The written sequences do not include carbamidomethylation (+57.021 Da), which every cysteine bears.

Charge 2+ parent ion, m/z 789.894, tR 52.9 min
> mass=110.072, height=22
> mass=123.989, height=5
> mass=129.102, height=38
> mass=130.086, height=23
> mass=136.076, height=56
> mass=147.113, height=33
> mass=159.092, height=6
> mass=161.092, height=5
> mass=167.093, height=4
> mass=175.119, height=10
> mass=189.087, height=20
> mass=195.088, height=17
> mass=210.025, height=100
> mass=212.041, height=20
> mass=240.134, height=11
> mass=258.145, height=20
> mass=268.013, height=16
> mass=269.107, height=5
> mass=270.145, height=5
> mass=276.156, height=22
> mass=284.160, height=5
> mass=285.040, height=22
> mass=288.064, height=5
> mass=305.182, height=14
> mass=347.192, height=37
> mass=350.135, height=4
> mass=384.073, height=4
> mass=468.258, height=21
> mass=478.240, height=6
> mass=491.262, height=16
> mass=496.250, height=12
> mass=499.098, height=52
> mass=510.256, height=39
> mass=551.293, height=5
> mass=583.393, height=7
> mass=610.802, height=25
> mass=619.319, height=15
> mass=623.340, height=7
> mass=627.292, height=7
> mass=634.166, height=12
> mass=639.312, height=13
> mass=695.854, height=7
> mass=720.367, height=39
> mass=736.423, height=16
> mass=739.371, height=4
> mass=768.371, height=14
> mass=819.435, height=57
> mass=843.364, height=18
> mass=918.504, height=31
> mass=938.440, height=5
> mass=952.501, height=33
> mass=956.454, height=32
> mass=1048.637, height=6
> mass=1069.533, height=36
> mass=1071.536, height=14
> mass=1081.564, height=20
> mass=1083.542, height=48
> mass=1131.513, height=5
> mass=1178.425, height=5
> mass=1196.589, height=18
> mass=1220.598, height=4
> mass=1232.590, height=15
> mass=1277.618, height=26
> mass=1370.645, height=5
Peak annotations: 136.076 = immonium Y, 1083.542 = y9, 510.256 = y4, 129.102 = y1-H2O, 347.192 = y3, 1069.533 = b10, 147.113 = y1, 952.501 = y8, 956.454 = b9, 1277.618 = y11, 610.802 = y10++, 130.086 = y1-NH3, 110.072 = immonium H, 276.156 = y2, 468.258 = a5, 189.087 = b2, 258.145 = y2-H2O, 843.364 = b8, 195.088 = internal GH, 736.423 = y6, 1232.590 = b11, 639.312 = y11++, 496.250 = b5, 627.292 = b6, 695.854 = y12++, 623.340 = y5, 478.240 = b5-H2O, 161.092 = a2, 284.160 = b3-H2O, 938.440 = b9-H2O, 269.107 = internal HM, 167.093 = internal GH-CO, 1220.598 = y10, 739.371 = y13++
Leading candidate: TSIGHMTDLIYAEK
Estimated confidence: 0.99
Also possible: -
Explained intensity: 56%

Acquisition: Organism(s): Homo sapiens. Experimental condition: strain: primary adipose-derived stem cells; medium: StemPro E8 serum- and albumin-free medium; time: 24 h preconditioning; method: nanoUPLC C18 reversed phase, Q Exactive Plus, positive mode, label-free. MS/MS fragmentation: HCD.